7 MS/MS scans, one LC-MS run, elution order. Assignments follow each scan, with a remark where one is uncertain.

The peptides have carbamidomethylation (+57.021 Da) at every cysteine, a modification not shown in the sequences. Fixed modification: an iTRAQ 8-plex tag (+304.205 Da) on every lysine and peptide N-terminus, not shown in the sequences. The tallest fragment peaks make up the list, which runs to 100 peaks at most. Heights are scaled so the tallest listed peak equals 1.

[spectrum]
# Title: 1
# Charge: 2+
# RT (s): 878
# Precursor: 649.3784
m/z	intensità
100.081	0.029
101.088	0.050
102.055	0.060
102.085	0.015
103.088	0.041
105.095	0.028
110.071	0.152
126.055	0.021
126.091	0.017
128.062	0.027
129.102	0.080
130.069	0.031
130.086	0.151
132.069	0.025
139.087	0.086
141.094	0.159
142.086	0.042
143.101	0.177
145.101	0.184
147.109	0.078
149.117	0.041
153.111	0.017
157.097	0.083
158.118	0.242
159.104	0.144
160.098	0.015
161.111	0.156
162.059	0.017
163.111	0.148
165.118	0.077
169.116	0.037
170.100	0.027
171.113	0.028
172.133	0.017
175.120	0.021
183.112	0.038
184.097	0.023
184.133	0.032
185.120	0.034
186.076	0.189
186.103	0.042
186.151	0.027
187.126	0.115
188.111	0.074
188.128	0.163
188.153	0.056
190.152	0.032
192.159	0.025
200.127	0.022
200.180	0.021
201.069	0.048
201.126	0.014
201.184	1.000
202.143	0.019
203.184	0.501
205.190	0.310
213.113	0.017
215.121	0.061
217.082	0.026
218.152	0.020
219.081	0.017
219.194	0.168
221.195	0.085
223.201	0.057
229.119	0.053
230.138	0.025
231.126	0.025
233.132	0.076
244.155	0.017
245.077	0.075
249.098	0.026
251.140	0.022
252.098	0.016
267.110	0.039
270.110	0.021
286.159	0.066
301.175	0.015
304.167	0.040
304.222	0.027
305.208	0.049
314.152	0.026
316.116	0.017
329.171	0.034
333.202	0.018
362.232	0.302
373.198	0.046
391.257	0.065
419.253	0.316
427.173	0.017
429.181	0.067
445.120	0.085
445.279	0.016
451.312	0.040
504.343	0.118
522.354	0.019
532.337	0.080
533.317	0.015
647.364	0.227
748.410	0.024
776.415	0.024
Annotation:
451.312 y1
522.354 y2
362.232 b1
419.253 b2
532.337 b3
647.364 b4
748.410 y4-H2O
391.257 a2
504.343 a3
102.055 imm E
305.208 cleaved tag
Putative IDs:
1. GGLDEAK: 90%
PTMs: only the fixed ones
Monoisotopic mass: 1296.7499 Da
Bonds covered: 6 of 6
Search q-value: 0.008

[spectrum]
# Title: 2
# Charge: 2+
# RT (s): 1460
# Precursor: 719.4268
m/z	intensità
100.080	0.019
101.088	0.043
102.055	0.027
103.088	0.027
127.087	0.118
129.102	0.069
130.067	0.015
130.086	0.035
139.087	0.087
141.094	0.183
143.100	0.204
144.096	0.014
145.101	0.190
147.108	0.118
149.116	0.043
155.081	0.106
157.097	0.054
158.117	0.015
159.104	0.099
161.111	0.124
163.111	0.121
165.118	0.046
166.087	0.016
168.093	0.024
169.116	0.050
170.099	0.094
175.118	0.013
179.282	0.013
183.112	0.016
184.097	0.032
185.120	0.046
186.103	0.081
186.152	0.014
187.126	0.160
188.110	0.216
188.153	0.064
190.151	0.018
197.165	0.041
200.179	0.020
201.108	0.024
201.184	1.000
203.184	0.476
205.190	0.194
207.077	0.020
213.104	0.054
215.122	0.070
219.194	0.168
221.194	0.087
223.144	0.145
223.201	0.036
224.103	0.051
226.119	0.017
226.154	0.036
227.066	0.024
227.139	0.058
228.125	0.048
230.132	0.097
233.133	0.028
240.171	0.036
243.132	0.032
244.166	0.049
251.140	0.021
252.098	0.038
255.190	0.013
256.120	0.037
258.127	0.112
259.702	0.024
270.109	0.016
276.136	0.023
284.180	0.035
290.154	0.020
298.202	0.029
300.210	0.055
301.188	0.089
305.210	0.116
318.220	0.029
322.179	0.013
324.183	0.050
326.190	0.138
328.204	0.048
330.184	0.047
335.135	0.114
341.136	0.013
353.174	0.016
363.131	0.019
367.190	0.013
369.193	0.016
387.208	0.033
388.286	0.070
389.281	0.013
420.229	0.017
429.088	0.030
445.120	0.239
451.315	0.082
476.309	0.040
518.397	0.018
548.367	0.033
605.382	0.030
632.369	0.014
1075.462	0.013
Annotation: -
Putative IDs: unknown

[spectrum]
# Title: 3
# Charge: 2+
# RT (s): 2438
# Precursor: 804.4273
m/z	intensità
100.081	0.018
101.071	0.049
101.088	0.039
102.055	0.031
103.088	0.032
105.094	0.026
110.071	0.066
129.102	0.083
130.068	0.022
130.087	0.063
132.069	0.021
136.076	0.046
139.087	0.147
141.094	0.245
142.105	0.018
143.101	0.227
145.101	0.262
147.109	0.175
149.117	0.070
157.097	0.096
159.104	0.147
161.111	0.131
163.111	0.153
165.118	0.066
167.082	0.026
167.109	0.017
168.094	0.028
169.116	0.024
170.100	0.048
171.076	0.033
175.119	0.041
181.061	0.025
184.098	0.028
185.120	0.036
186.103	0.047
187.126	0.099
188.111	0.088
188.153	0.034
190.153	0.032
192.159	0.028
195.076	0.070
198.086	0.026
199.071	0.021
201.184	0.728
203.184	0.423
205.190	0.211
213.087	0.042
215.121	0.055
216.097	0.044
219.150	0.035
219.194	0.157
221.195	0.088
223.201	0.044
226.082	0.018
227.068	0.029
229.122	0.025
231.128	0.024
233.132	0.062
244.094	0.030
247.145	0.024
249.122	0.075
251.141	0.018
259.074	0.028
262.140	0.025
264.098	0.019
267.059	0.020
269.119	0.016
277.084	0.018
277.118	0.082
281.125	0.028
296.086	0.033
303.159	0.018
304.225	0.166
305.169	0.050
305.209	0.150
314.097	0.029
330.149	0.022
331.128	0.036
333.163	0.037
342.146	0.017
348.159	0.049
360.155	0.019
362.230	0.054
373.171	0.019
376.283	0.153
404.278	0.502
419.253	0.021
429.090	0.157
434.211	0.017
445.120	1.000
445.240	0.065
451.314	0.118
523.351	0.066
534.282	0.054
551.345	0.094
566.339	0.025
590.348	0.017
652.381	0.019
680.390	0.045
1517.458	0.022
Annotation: -
Putative IDs: unidentified

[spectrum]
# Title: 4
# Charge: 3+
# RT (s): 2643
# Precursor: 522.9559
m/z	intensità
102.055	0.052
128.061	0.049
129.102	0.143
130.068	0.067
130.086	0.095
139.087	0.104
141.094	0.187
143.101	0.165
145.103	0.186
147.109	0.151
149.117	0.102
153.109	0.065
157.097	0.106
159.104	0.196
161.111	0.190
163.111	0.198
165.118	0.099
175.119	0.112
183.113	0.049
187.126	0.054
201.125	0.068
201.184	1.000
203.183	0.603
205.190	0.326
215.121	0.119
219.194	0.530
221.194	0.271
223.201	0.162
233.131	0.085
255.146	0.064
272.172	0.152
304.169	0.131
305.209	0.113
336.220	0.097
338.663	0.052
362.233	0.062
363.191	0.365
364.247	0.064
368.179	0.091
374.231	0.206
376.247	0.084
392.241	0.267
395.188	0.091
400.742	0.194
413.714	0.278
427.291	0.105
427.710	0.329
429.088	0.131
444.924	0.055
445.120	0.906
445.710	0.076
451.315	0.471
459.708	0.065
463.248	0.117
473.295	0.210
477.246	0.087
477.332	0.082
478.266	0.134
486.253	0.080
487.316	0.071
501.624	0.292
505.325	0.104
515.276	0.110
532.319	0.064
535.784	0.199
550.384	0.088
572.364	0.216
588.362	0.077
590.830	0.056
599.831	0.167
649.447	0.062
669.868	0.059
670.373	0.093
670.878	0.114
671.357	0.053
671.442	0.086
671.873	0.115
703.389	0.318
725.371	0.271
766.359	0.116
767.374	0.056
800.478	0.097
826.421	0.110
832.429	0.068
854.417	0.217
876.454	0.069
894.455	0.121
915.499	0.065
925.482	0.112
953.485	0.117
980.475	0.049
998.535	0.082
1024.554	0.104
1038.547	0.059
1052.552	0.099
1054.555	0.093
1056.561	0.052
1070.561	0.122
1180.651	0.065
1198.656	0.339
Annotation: -
Putative IDs: unassigned

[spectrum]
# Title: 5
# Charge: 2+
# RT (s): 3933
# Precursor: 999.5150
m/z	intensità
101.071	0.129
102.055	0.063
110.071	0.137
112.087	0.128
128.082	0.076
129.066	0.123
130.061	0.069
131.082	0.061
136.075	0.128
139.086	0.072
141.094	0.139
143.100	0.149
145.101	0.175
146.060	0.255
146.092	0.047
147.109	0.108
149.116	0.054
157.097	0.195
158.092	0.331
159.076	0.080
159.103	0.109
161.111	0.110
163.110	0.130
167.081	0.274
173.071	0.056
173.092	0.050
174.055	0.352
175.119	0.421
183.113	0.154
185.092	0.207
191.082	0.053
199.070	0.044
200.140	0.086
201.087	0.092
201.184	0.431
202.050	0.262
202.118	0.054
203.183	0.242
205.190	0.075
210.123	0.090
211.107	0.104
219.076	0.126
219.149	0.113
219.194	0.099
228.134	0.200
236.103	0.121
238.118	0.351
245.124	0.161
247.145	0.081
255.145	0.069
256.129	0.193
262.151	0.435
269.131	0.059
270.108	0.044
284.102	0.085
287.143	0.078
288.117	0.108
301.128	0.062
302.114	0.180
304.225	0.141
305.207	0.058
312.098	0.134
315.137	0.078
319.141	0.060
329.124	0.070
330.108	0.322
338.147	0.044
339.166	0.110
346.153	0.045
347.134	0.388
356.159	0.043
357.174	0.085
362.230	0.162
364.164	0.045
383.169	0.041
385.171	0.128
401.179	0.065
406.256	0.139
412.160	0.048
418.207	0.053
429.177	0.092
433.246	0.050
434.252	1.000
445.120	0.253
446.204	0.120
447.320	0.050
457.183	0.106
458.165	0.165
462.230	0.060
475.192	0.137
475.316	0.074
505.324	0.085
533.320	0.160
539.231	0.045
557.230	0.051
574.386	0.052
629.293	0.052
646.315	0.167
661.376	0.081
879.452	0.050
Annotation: -
Putative IDs: no confident match

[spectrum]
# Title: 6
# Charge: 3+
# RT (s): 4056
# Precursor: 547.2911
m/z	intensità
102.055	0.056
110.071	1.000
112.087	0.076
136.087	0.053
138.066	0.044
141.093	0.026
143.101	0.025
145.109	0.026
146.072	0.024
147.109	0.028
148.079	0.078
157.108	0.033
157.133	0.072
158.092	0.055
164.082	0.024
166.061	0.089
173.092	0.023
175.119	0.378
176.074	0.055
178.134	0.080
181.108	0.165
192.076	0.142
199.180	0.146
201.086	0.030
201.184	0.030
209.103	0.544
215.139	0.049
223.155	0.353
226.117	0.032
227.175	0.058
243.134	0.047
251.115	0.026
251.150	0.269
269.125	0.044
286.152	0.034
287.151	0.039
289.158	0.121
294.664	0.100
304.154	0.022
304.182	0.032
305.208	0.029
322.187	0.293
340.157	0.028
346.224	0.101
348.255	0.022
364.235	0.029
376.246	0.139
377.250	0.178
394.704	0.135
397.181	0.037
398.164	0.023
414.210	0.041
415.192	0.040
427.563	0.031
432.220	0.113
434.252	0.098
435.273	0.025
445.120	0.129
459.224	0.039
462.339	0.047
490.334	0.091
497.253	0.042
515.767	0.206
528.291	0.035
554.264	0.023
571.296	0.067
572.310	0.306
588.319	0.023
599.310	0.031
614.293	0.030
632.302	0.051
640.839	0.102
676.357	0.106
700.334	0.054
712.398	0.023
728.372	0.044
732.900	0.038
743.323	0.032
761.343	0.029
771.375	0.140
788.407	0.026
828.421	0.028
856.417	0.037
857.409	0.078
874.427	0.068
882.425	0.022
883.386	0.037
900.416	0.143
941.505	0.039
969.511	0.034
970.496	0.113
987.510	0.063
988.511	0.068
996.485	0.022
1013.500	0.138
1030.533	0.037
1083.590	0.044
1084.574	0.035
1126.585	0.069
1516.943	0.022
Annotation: -
Putative IDs: unassigned

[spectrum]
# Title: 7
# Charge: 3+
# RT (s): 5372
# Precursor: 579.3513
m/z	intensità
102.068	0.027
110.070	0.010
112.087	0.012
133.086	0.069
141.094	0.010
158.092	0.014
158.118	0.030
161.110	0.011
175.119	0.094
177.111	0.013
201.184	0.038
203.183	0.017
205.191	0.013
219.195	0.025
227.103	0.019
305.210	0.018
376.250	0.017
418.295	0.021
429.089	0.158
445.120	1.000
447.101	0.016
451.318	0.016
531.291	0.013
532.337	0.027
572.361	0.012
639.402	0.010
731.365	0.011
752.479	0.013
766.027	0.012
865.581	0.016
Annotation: -
Putative IDs: no reliable match

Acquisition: Origin (species): Rattus rattus. Recorded for this sample: material: INS-1E insulinoma cells; strain: INS-1E. The peptides result from digestion with trypsin. Setup: LTQ Orbitrap Velos, HCD.